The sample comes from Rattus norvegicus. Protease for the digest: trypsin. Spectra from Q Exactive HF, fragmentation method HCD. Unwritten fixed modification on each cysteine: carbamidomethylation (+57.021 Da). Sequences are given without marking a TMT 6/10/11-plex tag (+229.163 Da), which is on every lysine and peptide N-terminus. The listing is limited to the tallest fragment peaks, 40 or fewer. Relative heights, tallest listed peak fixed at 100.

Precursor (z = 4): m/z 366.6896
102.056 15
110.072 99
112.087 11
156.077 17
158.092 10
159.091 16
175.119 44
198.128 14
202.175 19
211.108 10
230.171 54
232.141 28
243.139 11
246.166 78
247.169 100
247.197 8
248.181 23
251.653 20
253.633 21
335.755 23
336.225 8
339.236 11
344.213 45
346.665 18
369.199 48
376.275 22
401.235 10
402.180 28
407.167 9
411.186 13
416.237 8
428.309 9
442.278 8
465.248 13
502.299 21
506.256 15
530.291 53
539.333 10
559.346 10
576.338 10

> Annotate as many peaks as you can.
175.12 (y1 +R); 232.14 (y2 +G); 369.20 (y3 +H); 506.26 (y4 +H); 253.63 (y4(2+)); 346.67 (y6(2+) +GE); 411.19 (y7(2+) +E); 344.21 (b1 +N); 530.29 (b2 +W); 158.09 (y1-NH3); 402.18 (y7-H2O(2+)); 502.30 (a2); 102.06 (E immonium); 110.07 (H immonium); 112.09 (R-NH3 immonium); 159.09 (W immonium); 230.17 (whole tag)

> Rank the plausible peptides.
NWLEGEHHGR, probability 99%

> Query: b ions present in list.
b1 and b2.

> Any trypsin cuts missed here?
Zero missed sites.

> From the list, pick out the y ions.
y1, y2, y3, y4, y6 and y7.

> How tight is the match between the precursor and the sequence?
Calculated m/z 366.6890 implies an error of +1.7 ppm.